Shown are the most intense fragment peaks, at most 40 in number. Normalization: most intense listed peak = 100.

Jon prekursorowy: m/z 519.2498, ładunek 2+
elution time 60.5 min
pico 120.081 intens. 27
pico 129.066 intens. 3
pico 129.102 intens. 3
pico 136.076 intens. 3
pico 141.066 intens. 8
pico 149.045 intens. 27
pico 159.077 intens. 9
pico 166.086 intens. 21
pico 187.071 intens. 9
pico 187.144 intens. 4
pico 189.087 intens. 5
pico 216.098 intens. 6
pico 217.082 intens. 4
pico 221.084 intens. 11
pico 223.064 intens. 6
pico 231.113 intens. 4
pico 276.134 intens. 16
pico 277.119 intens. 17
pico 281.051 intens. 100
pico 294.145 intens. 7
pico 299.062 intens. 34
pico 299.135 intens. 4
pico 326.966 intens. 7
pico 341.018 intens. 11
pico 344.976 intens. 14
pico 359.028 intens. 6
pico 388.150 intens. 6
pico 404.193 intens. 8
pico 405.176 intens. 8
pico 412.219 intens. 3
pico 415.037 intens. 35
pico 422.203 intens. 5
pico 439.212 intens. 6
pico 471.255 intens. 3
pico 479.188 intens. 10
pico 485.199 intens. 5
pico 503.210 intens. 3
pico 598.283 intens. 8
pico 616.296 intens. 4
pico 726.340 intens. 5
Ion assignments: 166.086 [y1]; 294.145 [y2]; 422.203 [y3]; 187.071 [b2]; 503.210 [b5]; 616.296 [b6]; 276.134 [y2-18]; 277.119 [y2-17]; 404.193 [y3-18]; 405.176 [y3-17]; 485.199 [b5-18]; 598.283 [b6-18]; 726.340 [b7-18]; 159.077 [a2]; 471.255 [int(QTLQ)]; 120.081 [imm F]
Sequences that fit:
- GESQTLQQF [very strong, 99%]
PTMs: none
Calculated monoisotopic mass: 1036.4825 Da
Explained intensity: 32%
Backbone bonds with an ion: 5 of 8
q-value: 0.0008
Organism: Homo sapiens
Order not fixed by the main ion series: G1-E2, S3-T5

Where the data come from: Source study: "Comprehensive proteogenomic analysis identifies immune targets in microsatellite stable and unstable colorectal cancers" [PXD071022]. Material from Homo sapiens was analysed. Experimental condition: material: primary tumor tissue (colon); clinical group: colorectal adenocarcinoma; extract: HLA class I peptides (W6/32 immunoprecipitation). These are peptides measured without any protease digest. The mass spectrometer used for acquisition was Orbitrap Ascend.